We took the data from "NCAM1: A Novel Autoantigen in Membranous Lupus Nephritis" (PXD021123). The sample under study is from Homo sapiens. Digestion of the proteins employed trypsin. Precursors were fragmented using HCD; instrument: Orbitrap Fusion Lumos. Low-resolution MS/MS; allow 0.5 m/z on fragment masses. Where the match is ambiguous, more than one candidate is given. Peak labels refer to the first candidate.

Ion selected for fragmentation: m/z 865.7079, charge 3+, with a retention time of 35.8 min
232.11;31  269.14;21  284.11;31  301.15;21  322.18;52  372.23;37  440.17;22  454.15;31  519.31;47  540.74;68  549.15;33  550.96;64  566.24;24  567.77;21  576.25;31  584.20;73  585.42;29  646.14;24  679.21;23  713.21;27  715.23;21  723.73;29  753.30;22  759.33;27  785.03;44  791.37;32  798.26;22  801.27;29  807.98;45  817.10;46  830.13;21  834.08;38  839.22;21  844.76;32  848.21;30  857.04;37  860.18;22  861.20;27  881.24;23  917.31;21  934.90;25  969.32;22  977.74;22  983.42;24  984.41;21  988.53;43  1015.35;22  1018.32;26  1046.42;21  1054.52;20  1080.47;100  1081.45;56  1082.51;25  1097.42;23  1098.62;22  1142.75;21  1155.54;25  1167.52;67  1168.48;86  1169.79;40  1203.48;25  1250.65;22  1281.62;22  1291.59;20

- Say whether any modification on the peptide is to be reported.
  Yes, specifically oxidation on M15 and carbamidomethylation on C20.

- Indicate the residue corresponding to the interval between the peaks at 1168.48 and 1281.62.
  The separation is 113.14, consistent with leucine or isoleucine (L/I) at residue mass 113.08.

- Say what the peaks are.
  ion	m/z
y2 +FR	322.18
y4 +ED	566.24
y5 +L	679.21
y6 +C(cam)	839.22
y8 +GS	983.42
y9 +P	1080.47
y10 +S	1167.52
b2 +MH	269.14
b8	798.26
b11 +GGG	969.32
b12 +Q	1097.42
b12 2+	549.15
b13 +A	1168.48
b14 +L	1281.62
b15 2+ +M(ox)	715.23
b21 2+	1015.35
y9 isotope	1081.45

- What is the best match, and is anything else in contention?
  MHTGAGDQGGGQALM(ox)SPGSC(cam)LEDFR (prob. 99%)

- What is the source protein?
  Collagen alpha-4(IV) chain (COL4A4, P53420), residues 1603 to 1627.

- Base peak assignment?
  At m/z 1080.47 the ion is y9, which denotes the last 9 residues (PGSCLEDFR), charge 1+.

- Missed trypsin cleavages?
  None present.